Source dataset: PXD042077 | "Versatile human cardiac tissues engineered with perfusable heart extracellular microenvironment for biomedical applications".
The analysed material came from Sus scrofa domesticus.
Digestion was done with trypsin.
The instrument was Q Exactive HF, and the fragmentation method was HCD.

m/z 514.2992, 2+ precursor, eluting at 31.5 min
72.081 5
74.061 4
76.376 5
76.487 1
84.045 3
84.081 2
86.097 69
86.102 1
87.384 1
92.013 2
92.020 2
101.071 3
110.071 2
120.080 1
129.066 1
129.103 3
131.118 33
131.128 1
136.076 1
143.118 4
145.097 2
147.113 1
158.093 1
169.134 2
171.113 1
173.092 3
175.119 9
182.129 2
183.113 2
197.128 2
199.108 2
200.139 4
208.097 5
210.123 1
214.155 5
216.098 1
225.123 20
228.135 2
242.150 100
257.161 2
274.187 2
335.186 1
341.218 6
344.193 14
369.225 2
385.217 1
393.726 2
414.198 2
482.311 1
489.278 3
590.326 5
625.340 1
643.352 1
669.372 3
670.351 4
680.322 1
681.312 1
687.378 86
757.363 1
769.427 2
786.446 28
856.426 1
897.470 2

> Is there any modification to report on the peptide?
No, none to report.

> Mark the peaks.
Imm-V at 72.08, Imm-T at 74.06, Imm-Q-17 at 84.05, Imm-L/I at 86.10, Imm-Q at 101.07, y1-17 at 158.09, internal-VP-28 at 169.13, internal-PT-28 at 171.11, y1 at 175.12, internal-VP at 197.13, internal-PT at 199.11, internal-QV-28 at 200.14, a2 at 214.16, internal-SQ at 216.10, b2-17 at 225.12, internal-QV at 228.14, b2 at 242.15, y2-17 at 257.16, y2 at 274.19, y6-18^2 at 335.19, b3 at 341.22, y6^2 at 344.19, y3-17 at 385.22, y7^2 at 393.73, internal-PTSQ at 414.20, y4 at 489.28, y5 at 590.33, y6-18 at 669.37, y6-17 at 670.35, y6 at 687.38, y7-17 at 769.43, y7 at 786.45, y8-17 at 897.47

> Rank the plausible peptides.
LQVPTSQVR (confidence 99%)

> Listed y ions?
y1, y2, y4, y5, y6 and y7.